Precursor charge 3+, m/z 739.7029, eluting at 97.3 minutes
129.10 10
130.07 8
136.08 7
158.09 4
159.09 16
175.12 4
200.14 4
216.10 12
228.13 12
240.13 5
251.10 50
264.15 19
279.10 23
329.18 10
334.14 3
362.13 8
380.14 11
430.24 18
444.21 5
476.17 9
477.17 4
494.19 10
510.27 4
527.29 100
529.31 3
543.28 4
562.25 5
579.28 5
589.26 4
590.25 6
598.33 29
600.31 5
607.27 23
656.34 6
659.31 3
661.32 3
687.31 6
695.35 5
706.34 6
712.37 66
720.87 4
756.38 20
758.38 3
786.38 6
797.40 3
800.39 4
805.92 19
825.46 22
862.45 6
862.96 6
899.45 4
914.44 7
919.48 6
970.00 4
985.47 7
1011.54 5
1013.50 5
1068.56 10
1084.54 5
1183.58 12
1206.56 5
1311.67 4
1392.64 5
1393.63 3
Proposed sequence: DYTNLVAEKDGWLNAPPGTR (0.99)
PTMs: none; Molecular formula: C98H149N27O32; Precursor error: +0.3 ppm; Intensity explained: 85%; Bond coverage: 16 of 19; Measured neutral mass: 2216.087 Da; Residues whose order the peaks leave open: D1-Y2, P17-T19
Fragment matches: {"Y immonium": 136.08, "y1-NH3": 158.09, "W immonium": 159.09, "y1": 175.12, "int NL-CO": 200.14, "int TN": 216.10, "int NL": 228.13, "a2": 251.10, "y5++": 264.15, "b2": 279.10, "int TNL": 329.18, "b3-H2O": 362.13, "b3": 380.14, "y4": 430.24, "int AEKD": 444.21, "b4-H2O": 476.17, "b4": 494.19, "y5-NH3": 510.27, "y5": 527.29, "a5": 579.28, "b5-H2O": 589.26, "b5-NH3": 590.25, "y6": 598.33, "b5": 607.27, "y12++": 656.34, "y7-NH3": 695.35, "b6": 706.34, "y7": 712.37, "y13++": 720.87, "y14++": 756.38, "y15-NH3++": 797.40, "y15++": 805.92, "y8": 825.46, "y16++": 862.45, "y17++": 919.48, "y18++": 970.00, "y9": 1011.54, "y10": 1068.56, "y11": 1183.58, "b11": 1206.56, "y12": 1311.67, "b12": 1392.64}

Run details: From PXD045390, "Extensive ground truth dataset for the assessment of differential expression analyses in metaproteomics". The proteins were cleaved with trypsin. The spectra come from Orbitrap Exploris 480, and fragmentation was by HCD.